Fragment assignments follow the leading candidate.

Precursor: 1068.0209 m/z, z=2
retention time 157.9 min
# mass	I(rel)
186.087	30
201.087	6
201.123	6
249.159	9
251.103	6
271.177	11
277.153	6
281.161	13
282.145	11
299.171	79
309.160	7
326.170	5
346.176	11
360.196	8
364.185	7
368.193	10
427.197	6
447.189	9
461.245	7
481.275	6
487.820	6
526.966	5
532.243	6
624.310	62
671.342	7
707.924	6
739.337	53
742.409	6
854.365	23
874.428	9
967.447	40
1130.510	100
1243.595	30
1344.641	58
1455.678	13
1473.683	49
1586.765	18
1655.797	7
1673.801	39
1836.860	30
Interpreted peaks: y3 +GQR 360.196, y4 +T 461.245, y5 +Y 624.310, y6 +D 739.337, y7 +D 854.365, y8 +I 967.447, y9 +Y 1130.510, y10 +I 1243.595, y11 +T 1344.641, y12 +E 1473.683, y13 +L 1586.765, y14 +S 1673.801, y15 +Y 1836.860, b2 +NA 186.087, b3 +L 299.171, y12-H2O 1455.678, y14-H2O 1655.797, b3-H2O 281.161, b3-NH3 282.145, b5-NH3 532.243, b8-H2O 874.428, a3 271.177, internal SL 201.123, internal LY-CO 249.159, internal YS 251.103, internal LY 277.153, internal LYS-H2O 346.176, internal LYS 364.185
Top hit: NALYSLETIYIDDYTGQR
Estimated probability: 0.99
Close rivals: none close
Modified residues: none
Elemental formula: C95H143N23O33
Theoretical neutral mass: 2134.0219 Da
Matched intensity: 90%
Bonds covered: 14 of 17
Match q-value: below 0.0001
Source protein: Uncharacterized protein (CT1314, Q8KCU6)
Species: Chlorobaculum tepidum

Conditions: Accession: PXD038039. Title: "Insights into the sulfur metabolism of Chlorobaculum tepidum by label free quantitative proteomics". The sample is from Chlorobaculum tepidum TLS. Conditions of this sample: material: whole cell lysate; time: 20 hours post incubation. Digestion: trypsin. Ion dissociation was performed by HCD.